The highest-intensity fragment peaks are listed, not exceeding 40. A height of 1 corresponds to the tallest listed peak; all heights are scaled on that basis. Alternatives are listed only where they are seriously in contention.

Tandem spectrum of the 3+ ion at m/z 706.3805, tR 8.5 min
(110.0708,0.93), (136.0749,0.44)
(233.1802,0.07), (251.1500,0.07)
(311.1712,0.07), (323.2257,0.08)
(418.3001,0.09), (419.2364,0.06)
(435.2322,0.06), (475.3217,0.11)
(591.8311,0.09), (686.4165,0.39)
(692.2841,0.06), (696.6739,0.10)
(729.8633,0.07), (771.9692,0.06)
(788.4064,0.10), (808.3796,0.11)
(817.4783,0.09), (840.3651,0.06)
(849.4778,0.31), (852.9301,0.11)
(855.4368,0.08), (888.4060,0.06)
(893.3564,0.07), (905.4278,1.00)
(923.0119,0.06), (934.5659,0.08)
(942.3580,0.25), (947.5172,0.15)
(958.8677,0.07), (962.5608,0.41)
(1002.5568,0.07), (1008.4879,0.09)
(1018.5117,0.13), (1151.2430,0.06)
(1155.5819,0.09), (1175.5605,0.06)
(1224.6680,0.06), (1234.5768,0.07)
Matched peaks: 435.2322 is y(3); 808.3796 is y(6); 905.4278 is y(7); 1018.5117 is y(8); 1155.5819 is y(9); 418.3001 is b(1); 475.3217 is b(2); 686.4165 is b(4); 849.4778 is b(5); 962.5608 is b(6); 692.2841 is y(5)-NH3; 888.4060 is y(7)-NH3; 934.5659 is a(6); 251.1500 is int LH; 311.1712 is int PVN; 110.0708 is imm(H); 136.0749 is imm(Y)
Proposed peptide: (tmtpro)-LGPNYLHIPVNC(cam)PYR - almost certain
Modified residues: a TMTpro tag on the N-terminus and carbamidomethylation on C12 | Calculated mass: 2116.1213 Da | Precursor mass error: -0.7 ppm | Intensity explained: 69% | Stretches of unproven order: P3-N4, V10-C12, P13-R15

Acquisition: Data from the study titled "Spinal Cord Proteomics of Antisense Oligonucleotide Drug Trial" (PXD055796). Species: Homo sapiens. Post-mortem spinal cord tissue from C9orf72 ALS patients treated with the antisense oligonucleotide BIIB078, untreated C9orf72 ALS cases and controls was profiled by global proteomics to assess target engagement and proteome changes. Samples were TMT-multiplexed in two batches, each fractionated offline by high-pH reversed-phase chromatography. Urea lysis, LysC/trypsin digestion, HLB desalting, TMT labelling with a pooled internal standard per batch, high-pH reversed-phase offline fractionation, nano C18 180-min gradient, data-dependent HCD MS/MS on Orbitrap Astral. Conditions of this sample: run type: fraction series; material: spinal cord tissue; extract: high-pH reversed-phase peptide fraction; fraction: 24. enzyme=trypsin. How were the spectra acquired? On Orbitrap Astral, using HCD.